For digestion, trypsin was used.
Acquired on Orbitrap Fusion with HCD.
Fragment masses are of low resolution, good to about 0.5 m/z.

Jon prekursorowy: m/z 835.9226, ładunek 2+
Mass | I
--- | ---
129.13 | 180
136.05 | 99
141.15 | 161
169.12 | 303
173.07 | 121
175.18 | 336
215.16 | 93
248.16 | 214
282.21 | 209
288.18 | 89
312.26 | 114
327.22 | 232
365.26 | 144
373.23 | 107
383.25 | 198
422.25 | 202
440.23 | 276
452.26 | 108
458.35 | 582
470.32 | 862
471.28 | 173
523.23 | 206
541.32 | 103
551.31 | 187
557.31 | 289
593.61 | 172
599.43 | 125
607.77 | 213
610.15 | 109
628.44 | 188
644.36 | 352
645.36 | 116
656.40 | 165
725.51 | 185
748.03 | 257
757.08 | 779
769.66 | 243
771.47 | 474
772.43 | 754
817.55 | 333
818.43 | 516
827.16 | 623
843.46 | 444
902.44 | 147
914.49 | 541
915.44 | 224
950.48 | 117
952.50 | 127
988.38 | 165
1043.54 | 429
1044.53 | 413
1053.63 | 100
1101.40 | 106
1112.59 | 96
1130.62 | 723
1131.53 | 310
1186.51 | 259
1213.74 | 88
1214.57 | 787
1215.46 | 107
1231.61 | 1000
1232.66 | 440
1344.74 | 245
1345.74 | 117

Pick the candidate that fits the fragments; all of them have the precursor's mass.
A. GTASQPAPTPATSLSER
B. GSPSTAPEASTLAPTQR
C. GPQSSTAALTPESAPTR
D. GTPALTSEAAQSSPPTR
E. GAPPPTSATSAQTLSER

D (GTPALTSEAAQSSPPTR). For the b and y ions, the match counts are 2 for A, 1 for B, 7 for C, 18 for D and 3 for E.

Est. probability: 99%
Explained peaks: b2-H2O 141.15 | y1 175.18 | b4 327.22 | y3 373.23 | b5-H2O 422.25 | b5 440.23 | y4-H2O 452.26 | y4 470.32 | y4 M+1 471.28 | b6-H2O 523.23 | b6 541.32 | y5 557.31 | b7 628.44 | y6 644.36 | y6 M+1 645.36 | y15-H2O++ 748.03 | y15++ 757.08 | y7 772.43 | prec-H2O++ 827.16 | y8 843.46 | y9 914.49 | y9 M+1 915.44 | y10 1043.54 | y11-H2O 1112.59 | y11 1130.62 | y11 M+1 1131.53 | y12-NH3 1214.57 | y12-NH3 M+1 1215.46 | y12 1231.61 | y12 M+1 1232.66 | y13 1344.74 | y13 M+1 1345.74